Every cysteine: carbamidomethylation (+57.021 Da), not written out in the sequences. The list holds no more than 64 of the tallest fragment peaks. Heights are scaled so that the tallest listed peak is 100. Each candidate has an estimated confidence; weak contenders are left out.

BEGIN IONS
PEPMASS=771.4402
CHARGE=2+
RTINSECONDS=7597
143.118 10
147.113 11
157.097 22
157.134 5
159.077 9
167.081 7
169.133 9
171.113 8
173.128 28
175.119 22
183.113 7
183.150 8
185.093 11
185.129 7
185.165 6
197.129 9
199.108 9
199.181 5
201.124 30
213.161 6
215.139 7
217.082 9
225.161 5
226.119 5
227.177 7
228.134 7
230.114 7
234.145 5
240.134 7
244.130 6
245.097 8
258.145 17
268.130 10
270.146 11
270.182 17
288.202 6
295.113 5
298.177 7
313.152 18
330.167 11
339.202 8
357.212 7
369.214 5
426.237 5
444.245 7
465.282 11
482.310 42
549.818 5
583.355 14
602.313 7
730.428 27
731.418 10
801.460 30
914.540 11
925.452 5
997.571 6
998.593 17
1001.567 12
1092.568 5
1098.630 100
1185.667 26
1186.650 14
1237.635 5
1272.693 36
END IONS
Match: GVLSSPSLAFTPPIR, 99%
Modified residues: none
Formula: C71H116N18O20
Explained intensity: 67%
Backbone bonds with an ion: 12 of 14
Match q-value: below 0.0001
From protein: Nucleoporin NUP35 (Nup35, Q68FY1)
Protein positions: 254-268
Taxon: Rattus norvegicus
Measured neutral mass: 1540.866 Da
Assignments:
m/z 1098.63: y10
m/z 482.31: y4
m/z 1272.69: y12
m/z 801.46: y7
m/z 201.12: LS internal
m/z 173.13: LS-CO internal
m/z 730.43: y6
m/z 1185.67: y11
m/z 157.10: b2
m/z 175.12: y1
m/z 270.18: b3
m/z 583.36: y5
m/z 1001.57: y9
m/z 185.09: SP internal
m/z 465.28: y4-NH3
m/z 914.54: y8
m/z 199.11: TP internal
m/z 171.11: TP-CO internal
m/z 339.20: b4-H2O
m/z 444.25: b5
m/z 183.11: LS-H2O internal
m/z 298.18: PSL internal
m/z 167.08: SP-H2O internal
m/z 185.13: LA internal
m/z 357.21: b4
m/z 185.17: VL-CO internal
m/z 213.16: VL internal
m/z 288.20: y2
m/z 426.24: b5-H2O
m/z 549.82: y10^2+
m/z 369.21: PSLA internal
m/z 157.13: LA-CO internal

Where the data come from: Species sampled: Rattus norvegicus. The sample: strain: Sprague-Dawley; material: liver; treatment: disulfiram; dose: 100 mg/kg body weight; medium: standard diet; time: 12 weeks. Proteolytic enzyme: trypsin. Peptides were fragmented with HCD and the spectra were recorded on Q Exactive.